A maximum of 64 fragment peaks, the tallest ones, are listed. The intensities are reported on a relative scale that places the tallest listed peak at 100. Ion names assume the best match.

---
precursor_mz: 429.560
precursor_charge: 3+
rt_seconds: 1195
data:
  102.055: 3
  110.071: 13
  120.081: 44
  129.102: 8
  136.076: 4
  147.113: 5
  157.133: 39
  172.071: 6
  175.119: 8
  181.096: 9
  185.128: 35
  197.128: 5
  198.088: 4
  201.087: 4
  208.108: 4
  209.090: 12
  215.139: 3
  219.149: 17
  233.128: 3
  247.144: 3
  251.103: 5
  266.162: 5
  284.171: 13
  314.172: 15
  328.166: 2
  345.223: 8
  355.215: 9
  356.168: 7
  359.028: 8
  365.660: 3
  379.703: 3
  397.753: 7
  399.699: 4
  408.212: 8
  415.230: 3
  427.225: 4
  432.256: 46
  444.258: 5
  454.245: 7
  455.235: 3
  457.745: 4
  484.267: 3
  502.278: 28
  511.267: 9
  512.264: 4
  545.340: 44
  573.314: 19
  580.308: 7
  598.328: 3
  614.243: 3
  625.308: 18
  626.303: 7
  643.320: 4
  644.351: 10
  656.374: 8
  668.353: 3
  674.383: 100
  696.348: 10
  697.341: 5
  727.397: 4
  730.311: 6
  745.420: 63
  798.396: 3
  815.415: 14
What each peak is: 110.071 imm H | 120.081 imm F | 129.102 y1-18 | 147.113 y1 | 208.108 b2-18 | 209.090 b2-17 | 266.162 y2-18 | 284.171 y2 | 356.168 internal-FAH | 379.703 y7^2 | 399.699 y8-17^2 | 408.212 y8^2 | 454.245 b4-18 | 457.745 y9^2 | 484.267 y4-18 | 502.278 y4 | 511.267 b5-18 | 573.314 y5 | 625.308 b6-18 | 643.320 b6 | 644.351 y6 | 696.348 b7-18 | 798.396 y8-17 | 815.415 y8
Peptide call: QPFVGNAAFAHK
Confidence: high
Theoretical neutral mass: 1285.6568 Da
Cleavages seen: 8 of 11
From protein: Citramalate synthase (Amuc_2039, B2UP78)
Species: Akkermansia muciniphila
Precursor neutral mass: 1285.658 Da
Stretches of unproven order: Q1-F3, F9-A10

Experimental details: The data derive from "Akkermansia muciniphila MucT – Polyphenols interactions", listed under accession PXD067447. Biological source: Akkermansia muciniphila ATCC BAA-835. Experimental condition: strain: MucT (ATCC BAA-835); material: cells; medium: basal medium; treatment: vehicle control; time: 21 h. Protease: trypsin. Spectra were acquired by HCD fragmentation; the instrument was Orbitrap Exploris 480.